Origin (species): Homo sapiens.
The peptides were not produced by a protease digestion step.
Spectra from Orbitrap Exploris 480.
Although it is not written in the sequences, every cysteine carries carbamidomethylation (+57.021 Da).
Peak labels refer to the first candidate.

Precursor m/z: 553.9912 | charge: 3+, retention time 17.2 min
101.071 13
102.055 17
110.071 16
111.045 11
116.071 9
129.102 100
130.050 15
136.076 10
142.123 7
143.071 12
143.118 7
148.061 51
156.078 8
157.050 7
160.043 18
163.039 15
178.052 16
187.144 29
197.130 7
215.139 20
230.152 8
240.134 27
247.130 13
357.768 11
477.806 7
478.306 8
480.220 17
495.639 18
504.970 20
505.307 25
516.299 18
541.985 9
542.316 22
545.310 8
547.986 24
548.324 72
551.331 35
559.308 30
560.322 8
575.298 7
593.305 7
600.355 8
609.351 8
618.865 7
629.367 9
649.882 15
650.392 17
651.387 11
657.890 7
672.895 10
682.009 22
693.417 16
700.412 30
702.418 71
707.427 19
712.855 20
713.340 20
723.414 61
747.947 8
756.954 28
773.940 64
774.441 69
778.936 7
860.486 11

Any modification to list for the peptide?
No, none.

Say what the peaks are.
102.055 E immonium, 130.050 y1-H2O, 148.061 y1, 187.144 a2, 197.130 b2-H2O, 215.139 b2, 247.130 y2, 516.299 y13+++, 542.316 y9-H2O++, 547.986 precursor-H2O+++, 548.324 precursor-NH3+++, 551.331 y9++, 559.308 b5, 657.890 b11++, 672.895 y11++, 707.427 b12++, 723.414 y12++, 747.947 b13-H2O++, 756.954 b13++, 773.940 y13++, 774.441 y13++ isotope, 860.486 y7

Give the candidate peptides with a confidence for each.
ITTKDLKEKKEVVE
Confidence: almost certain
Not ruled out: none close